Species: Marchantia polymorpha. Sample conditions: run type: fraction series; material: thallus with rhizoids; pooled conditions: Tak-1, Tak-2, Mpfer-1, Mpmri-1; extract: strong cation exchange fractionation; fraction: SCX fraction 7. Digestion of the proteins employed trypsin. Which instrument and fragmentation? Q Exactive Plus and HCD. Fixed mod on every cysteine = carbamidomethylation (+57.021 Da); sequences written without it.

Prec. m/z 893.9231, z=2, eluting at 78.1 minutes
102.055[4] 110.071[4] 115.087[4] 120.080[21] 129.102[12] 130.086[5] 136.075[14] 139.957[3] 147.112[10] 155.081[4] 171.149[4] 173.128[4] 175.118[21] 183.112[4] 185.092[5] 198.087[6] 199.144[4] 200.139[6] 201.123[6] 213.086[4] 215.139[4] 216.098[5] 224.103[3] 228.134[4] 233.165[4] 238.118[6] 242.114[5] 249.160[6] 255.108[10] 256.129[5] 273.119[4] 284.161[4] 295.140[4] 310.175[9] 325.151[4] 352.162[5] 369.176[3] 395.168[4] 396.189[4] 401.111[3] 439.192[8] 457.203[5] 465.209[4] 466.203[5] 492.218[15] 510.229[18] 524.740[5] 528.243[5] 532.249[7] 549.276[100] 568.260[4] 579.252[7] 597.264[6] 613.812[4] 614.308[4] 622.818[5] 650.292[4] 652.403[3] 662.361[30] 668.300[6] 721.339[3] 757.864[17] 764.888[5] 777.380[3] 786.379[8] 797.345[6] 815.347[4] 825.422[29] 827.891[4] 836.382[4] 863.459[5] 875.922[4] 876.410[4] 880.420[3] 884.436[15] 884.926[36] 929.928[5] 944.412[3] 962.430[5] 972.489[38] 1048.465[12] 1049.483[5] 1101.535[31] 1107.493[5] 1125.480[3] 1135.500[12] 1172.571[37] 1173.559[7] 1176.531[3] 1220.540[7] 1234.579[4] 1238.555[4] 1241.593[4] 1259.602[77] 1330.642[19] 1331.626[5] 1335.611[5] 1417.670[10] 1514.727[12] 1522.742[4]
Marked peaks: 102.055 Imm-E; 120.080 Imm-F; 136.075 Imm-Y; 155.081 int. GP; 175.118 y1; 185.092 int. PS; 198.087 b3-H2O; 216.098 b3; 224.103 int. GPS-H2O; 238.118 int. TGP-H2O; 242.114 int. GPS; 255.108 b4-H2O; 256.129 int. TGP; 273.119 b4; 352.162 b5-H2O; 439.192 b6-H2O; 457.203 b6; 510.229 b7-H2O; 528.243 b7; 532.249 y4-NH3; 549.276 y4; 597.264 b8-H2O; 662.361 y5; 668.300 b9-H2O; 757.864 y13^2+; 777.380 y14-H2O^2+; 786.379 y14^2+; 797.345 b10-H2O; 815.347 b10; 825.422 y6; 827.891 y15-H2O^2+; 884.926 parent-H2O^2+; 944.412 b11-H2O; 962.430 b11; 972.489 y7; 1101.535 y8; 1125.480 b12; 1172.571 y9; 1220.540 b13-H2O; 1238.555 b13; 1241.593 y10-H2O; 1259.602 y10; 1330.642 y11; 1335.611 b14; 1417.670 y12; 1514.727 y13
Best match: GGTGPSASAEFYLPNYR
P(correct): 99%
Monoisotopic mass: 1785.8322 Da
Precursor error: -0.3 ppm
Protein match: non-specific serine/threonine protein kinase (AXG93_4751s1340, A0A176VF60)
Protein's organism: Marchantia polymorpha
Observed mass: 1785.832 Da
Order not fixed by the main ion series: G1-T3, N15-Y16